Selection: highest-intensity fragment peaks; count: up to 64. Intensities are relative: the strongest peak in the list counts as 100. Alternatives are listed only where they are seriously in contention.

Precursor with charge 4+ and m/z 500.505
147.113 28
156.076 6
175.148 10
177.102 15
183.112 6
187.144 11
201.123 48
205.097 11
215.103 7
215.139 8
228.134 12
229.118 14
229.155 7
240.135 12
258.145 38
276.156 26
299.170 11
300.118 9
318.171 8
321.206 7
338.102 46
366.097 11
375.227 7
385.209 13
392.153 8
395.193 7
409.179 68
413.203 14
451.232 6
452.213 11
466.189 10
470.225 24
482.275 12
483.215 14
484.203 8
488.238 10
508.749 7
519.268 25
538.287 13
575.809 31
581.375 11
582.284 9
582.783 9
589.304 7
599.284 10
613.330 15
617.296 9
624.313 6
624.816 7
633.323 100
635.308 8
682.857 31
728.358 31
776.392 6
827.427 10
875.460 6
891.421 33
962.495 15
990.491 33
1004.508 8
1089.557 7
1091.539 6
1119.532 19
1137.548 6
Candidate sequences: {"ESTLGFVDLLRDDYVEK": "firm, 99%"}
Modifications: none
Chemical formula: C89H139N21O31
Theoretical neutral mass: 1997.9946 Da
Matched intensity: 39%
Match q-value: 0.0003
Observed mass: 1997.991 Da
What each peak is: 147.113 [y1], 258.145 [y2-H2O], 276.156 [y2], 300.118 [b3-H2O], 375.227 [y3], 413.203 [b4-H2O], 470.225 [b5-H2O], 488.238 [b5], 519.268 [y8^2], 538.287 [y4], 575.809 [y9^2], 617.296 [b6-H2O], 624.313 [y10-H2O^2], 624.816 [y10-NH3^2], 633.323 [y10^2], 635.308 [b6], 682.857 [y11^2], 776.392 [y13-NH3^2], 962.495 [b9]

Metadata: Conditions of this sample: organism: Arabidopsis thaliana; strain: Columbia; material: leaf apoplastic fluid; genotype: wild type; extract: Lys-C/trypsin digest. The digesting enzyme was trypsin. For these measurements the instrument was Q Exactive and fragmentation was done by HCD.